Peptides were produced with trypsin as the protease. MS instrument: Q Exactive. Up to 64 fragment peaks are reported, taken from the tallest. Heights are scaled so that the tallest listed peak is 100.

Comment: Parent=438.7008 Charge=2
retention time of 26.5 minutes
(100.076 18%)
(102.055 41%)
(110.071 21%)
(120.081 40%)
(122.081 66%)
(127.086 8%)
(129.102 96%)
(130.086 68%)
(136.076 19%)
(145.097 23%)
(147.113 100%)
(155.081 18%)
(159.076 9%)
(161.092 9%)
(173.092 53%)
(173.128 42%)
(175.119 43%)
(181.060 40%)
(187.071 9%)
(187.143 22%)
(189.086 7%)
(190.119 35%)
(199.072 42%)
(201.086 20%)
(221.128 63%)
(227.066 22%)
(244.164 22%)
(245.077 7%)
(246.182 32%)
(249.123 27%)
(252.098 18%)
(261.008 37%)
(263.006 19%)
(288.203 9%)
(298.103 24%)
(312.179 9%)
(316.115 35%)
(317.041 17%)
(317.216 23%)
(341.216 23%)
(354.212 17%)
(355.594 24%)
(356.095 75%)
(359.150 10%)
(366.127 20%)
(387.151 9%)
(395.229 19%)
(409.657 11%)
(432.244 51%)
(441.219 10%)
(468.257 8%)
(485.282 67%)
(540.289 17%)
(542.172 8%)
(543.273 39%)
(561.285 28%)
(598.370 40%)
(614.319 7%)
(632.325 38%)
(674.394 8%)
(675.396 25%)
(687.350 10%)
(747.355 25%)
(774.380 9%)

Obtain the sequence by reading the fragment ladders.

With a charge of 2+, the precursor at m/z 438.7008 amounts to 875.387 Da as a neutral molecule.

y ladder as read from the C-terminus, with water plus a proton (19.018) as the base:
y1 147.113: +128.095 = K
y2 246.182: +99.069 = V
y3 317.216: +71.034 = A
y4 432.244: +115.028 = D
y5 561.285: +129.041 = E
y6 632.325: +71.040 = A
y7 747.355: +115.030 = D
Gap from the last y ion to MH+: 129.04 = E

From a start of one proton (1.007), the b ions read from the N-terminal end:
b2 245.077: +244.070 = tentatively D + E, or M(+15.99) + P, order unknown
b3 316.115: +71.038 = A

Matched peptide: EDAEDAVK. Calculated mass: 875.387 Da.

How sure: firm
Fragment assignments: 102.055 a1, 129.102 y1-H2O, 130.086 y1-NH3, 147.113 y1, 227.066 b2-H2O, 245.077 b2, 246.182 y2, 298.103 b3-H2O, 316.115 b3, 317.216 y3, 387.151 int. AEDA, 432.244 y4, 542.172 b5-H2O, 543.273 y5-H2O, 561.285 y5, 614.319 y6-H2O, 632.325 y6, 747.355 y7